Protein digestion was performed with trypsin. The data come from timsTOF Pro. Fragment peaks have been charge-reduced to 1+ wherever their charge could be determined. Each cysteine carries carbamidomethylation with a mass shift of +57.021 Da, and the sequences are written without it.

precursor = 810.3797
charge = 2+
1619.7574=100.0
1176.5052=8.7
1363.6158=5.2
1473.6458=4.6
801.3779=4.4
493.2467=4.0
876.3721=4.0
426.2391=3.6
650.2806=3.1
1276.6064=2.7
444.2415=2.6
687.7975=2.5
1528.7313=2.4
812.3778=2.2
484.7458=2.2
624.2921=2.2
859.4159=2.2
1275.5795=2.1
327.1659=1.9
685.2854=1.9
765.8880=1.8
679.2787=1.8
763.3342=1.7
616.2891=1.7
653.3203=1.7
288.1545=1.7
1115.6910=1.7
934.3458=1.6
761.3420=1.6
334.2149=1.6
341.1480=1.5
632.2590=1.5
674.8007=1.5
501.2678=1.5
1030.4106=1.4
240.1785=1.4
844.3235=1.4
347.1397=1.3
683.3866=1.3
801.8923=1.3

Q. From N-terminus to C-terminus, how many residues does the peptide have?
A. Residue count: 15.

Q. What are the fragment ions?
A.
493.2467: y4+
624.2921: y5+ +M
761.3420: y6+ +H
876.3721: y7+ +D
1176.5052: y10+ +GDK
1275.5795: y11+ +V
444.2415: b5+
501.2678: b6+ +G
616.2891: b7+ +D
859.4159: b9+ +KD
687.7975: b13++
1473.6458: b14+ +V
327.1659: b4-H2O+
426.2391: b5-H2O+
679.2787: b13-NH3++
801.3779: precursor-H2O++
1619.7574: precursor+
288.1545: int(SLS)
347.1397: int(CSV)

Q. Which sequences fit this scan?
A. GSLSVGDKDHMCSVK
Confidence: 0.99

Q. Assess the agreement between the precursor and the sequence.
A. Theoretical m/z 810.3794; mass error +0.3 ppm.

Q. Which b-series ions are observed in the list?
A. b5, b6, b7, b9, b13 and b14.

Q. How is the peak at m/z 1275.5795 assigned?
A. Peak at m/z 1275.5795, assigned y11+: the last 11 residues (VGDKDHMCSVK), charge 1+.

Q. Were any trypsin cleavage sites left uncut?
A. Number missed: 1, directly after K8.